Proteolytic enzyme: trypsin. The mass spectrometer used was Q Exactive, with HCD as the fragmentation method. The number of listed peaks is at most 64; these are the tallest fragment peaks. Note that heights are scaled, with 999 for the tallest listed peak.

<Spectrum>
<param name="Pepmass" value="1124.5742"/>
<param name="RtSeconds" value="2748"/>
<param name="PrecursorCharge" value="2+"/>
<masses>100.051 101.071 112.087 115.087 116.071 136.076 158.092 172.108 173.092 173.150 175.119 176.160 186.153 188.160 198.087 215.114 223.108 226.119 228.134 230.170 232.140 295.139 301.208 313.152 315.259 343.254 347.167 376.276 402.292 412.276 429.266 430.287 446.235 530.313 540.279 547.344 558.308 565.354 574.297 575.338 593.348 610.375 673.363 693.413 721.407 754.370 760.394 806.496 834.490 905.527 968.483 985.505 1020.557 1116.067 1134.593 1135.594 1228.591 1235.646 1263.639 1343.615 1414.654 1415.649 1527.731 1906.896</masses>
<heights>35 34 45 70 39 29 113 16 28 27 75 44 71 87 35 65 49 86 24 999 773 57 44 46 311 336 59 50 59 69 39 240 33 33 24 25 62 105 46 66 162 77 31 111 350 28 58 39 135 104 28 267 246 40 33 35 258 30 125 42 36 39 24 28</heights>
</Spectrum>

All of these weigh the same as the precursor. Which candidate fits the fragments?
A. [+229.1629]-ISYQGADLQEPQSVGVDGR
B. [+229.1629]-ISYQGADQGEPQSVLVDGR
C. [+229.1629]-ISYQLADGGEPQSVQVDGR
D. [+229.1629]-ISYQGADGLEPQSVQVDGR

Choice C ([+229.1629]-ISYQLADGGEPQSVQVDGR).

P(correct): 99%
Assignments:
y(1)	175.12
y(2)	232.14
y(3)	347.17
y(4)	446.24
y(5)	574.30
y(6)	673.36
y(7)	760.39
y(9)	985.51
y(12)	1228.59
y(13)	1343.62
y(14)	1414.65
y(15)	1527.73
b(1)	343.25
b(2)	430.29
b(3)	593.35
b(4)	721.41
b(5)	834.49
b(6)	905.53
b(7)	1020.56
b(9)	1134.59
b(10)	1263.64
y(1)-NH3	158.09
y(2)-NH3	215.11
y(9)-NH3	968.48
b(2)-H2O	412.28
b(3)-H2O	575.34
a(1)	315.26
a(2)	402.29
a(3)	565.35
a(4)	693.41
a(5)	806.50
a(10)	1235.65
prec-NH3^2	1116.07
int PQ	226.12
int VQ	228.13
int PQS-H2O	295.14
int PQS	313.15
int PQSVQ	540.28
imm. Q	101.07
imm. R-NH3	112.09
imm. Y	136.08
tag ion	230.17
b(9) M+1	1135.59
y(14) M+1	1415.65